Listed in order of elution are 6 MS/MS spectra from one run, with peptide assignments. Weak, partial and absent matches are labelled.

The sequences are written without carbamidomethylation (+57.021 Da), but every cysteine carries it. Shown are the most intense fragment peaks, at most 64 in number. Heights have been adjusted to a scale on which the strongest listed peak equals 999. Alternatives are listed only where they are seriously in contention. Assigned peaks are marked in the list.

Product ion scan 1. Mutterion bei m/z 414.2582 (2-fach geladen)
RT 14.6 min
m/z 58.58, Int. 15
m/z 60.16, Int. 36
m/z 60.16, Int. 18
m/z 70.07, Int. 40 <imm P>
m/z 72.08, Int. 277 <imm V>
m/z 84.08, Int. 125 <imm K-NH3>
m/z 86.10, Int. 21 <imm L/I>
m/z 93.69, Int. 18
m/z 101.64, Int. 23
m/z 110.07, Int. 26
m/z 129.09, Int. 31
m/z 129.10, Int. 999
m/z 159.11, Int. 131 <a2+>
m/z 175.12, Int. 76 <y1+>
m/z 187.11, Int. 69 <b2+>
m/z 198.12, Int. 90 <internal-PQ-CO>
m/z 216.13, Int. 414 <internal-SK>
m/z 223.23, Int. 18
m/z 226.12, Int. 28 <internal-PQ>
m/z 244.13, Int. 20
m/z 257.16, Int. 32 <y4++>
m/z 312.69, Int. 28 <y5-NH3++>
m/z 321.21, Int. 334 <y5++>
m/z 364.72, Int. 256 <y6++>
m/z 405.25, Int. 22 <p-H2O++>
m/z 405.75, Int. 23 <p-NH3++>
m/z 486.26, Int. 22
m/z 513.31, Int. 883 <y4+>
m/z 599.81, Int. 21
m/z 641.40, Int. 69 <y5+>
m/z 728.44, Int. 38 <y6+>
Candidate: VSKPQLR
Probability correct: 65%

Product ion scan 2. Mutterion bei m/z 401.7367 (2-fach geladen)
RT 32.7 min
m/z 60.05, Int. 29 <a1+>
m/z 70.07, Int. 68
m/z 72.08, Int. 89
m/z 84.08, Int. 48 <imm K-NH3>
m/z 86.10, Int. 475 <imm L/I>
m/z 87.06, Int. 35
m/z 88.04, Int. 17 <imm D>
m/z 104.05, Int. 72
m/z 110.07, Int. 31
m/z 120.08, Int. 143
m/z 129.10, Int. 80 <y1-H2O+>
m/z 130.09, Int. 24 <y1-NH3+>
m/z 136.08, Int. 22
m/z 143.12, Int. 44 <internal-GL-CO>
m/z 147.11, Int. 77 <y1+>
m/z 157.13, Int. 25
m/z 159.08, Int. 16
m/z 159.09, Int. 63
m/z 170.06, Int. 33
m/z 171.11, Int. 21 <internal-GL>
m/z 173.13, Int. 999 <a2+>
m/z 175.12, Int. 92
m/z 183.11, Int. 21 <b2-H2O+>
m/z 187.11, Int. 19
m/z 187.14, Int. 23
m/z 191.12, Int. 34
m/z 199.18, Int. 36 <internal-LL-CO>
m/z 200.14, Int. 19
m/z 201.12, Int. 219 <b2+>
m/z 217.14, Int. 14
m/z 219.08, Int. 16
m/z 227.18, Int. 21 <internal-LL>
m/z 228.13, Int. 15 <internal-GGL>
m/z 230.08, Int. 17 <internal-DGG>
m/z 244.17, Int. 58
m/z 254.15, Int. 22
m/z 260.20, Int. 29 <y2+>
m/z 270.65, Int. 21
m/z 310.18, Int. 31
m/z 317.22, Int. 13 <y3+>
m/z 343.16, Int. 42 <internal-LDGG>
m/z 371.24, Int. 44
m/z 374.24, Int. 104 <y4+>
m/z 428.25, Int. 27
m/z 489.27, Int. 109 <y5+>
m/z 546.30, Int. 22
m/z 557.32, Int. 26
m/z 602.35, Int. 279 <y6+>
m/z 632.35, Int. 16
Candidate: SLLDGGLK
Probability correct: 98%
Share of listed intensity explained: 72%; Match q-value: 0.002

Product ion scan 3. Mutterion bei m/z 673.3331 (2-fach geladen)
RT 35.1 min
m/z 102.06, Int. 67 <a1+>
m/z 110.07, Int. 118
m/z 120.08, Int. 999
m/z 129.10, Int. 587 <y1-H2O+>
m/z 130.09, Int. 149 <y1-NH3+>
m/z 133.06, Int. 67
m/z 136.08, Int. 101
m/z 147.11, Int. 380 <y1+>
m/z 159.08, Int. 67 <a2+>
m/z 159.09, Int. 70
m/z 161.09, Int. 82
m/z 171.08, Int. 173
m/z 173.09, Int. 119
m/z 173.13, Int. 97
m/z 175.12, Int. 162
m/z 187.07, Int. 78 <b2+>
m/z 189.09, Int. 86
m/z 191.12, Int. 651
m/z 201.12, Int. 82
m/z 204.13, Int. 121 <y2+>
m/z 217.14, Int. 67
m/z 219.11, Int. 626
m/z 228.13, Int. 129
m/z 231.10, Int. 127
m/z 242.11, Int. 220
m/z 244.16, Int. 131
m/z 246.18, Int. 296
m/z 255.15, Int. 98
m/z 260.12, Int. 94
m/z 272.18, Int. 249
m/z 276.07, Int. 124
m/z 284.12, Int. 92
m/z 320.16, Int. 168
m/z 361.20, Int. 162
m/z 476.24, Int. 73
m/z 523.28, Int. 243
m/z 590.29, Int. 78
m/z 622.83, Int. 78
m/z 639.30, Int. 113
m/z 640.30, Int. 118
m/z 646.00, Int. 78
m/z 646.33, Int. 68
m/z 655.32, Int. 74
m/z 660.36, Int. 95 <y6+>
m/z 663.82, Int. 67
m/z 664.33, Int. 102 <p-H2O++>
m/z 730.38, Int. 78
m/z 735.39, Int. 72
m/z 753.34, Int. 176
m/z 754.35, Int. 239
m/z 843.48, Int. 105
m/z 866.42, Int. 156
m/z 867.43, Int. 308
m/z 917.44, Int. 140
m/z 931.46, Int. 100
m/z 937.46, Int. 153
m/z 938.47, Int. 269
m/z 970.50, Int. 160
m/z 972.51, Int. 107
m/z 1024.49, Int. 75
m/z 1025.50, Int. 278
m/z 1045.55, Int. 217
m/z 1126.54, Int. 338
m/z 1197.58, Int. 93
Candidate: EGEEQLDLEVGK
Probability correct: 35%
Other candidates: YRTQM(+15.99)SSTQVK as its M+1 isotope 20%

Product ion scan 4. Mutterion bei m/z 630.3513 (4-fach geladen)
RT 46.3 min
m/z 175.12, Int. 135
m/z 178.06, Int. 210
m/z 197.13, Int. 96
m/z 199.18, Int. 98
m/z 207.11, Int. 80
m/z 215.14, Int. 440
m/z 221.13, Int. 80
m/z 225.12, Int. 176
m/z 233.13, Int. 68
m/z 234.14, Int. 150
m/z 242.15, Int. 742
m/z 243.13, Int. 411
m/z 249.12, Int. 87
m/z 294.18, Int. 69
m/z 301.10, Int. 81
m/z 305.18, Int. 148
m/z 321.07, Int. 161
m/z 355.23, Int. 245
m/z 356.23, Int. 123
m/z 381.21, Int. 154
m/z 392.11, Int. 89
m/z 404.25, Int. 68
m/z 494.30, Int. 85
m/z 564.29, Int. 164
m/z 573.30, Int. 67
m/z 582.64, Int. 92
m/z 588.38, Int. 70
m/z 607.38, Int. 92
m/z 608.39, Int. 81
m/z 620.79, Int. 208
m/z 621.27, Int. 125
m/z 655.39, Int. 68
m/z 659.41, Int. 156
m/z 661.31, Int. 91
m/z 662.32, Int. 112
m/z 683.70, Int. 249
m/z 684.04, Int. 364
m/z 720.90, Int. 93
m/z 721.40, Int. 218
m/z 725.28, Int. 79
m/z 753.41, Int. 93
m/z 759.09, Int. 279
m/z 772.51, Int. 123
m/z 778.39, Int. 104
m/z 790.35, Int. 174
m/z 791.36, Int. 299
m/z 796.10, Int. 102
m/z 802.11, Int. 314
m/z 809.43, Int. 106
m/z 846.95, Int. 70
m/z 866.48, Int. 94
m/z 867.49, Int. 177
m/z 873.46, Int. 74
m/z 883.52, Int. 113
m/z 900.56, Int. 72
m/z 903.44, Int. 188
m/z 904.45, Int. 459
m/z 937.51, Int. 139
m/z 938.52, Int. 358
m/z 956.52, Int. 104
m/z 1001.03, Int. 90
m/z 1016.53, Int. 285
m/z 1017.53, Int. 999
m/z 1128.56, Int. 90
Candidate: none found

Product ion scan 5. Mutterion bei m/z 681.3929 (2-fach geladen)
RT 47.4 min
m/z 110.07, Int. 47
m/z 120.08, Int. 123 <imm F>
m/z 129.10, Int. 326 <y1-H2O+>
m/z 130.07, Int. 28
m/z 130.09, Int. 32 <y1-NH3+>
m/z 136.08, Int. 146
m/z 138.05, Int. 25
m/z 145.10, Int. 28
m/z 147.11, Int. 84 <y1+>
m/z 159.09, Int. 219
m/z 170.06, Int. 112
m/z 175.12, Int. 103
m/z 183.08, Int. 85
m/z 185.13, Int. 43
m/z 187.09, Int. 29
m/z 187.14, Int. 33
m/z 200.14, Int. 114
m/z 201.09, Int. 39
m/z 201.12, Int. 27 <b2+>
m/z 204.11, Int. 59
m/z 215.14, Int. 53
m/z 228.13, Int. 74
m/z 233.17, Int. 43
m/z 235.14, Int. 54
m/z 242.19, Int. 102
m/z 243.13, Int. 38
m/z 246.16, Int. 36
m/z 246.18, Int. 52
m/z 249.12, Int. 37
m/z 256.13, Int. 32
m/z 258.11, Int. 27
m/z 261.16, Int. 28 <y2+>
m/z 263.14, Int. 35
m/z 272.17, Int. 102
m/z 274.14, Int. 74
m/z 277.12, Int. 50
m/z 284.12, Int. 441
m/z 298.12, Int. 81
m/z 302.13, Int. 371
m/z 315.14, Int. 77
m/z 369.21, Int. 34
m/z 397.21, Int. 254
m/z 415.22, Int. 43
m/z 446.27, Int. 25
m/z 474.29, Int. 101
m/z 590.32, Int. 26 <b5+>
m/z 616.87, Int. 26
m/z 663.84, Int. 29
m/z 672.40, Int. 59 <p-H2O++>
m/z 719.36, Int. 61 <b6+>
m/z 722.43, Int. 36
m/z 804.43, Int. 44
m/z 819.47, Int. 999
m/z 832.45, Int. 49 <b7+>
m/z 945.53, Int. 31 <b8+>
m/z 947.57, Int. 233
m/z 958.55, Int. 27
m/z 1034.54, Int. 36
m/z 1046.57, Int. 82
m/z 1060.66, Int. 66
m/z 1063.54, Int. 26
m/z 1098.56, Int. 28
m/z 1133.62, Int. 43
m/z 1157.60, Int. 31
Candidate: VTFLEEIIRNK
Probability correct: 65%

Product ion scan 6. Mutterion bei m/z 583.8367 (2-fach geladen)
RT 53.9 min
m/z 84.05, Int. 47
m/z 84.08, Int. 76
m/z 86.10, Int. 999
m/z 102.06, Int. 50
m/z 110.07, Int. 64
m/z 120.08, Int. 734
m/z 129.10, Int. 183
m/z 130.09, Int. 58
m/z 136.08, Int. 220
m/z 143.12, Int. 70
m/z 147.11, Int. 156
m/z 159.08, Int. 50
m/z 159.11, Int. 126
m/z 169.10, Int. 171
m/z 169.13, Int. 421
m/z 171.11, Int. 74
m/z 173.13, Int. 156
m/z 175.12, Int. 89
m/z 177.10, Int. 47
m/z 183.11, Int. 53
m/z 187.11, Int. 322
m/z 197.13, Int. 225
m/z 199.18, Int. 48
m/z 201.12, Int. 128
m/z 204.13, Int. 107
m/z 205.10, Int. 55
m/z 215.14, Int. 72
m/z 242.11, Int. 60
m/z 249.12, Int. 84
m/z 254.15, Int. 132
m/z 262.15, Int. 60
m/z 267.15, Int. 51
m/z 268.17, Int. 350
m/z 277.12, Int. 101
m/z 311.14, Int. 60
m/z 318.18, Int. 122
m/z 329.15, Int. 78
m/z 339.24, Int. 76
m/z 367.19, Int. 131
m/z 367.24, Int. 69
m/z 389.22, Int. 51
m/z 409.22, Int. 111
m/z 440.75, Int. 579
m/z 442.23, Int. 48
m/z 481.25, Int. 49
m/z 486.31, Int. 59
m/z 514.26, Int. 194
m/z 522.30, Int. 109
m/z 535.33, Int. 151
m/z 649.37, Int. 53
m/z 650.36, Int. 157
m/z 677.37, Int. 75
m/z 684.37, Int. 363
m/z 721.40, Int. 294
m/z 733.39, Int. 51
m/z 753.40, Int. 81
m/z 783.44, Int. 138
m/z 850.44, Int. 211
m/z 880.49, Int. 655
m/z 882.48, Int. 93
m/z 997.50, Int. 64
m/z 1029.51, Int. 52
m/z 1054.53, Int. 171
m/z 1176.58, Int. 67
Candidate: unknown

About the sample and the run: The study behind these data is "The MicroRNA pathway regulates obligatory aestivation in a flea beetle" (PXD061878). The biological material was derived from Psylliodes chrysocephalus. The study asks whether the microRNA pathway regulates obligatory summer dormancy (aestivation) in the cabbage stem flea beetle. Female adults fed dsRNA against Dicer-1 and Drosha, or control dsRNA against GFP, were sampled before aestivation (5 days) and during aestivation (15 days), with controls also at 30 days. Whole-body proteomes were compared by label-free quantification. Recorded for this sample: material: whole body, adult females (pool of 4). The protein sample was treated with trypsin for digestion. Fragmentation: HCD; instrument: Q Exactive.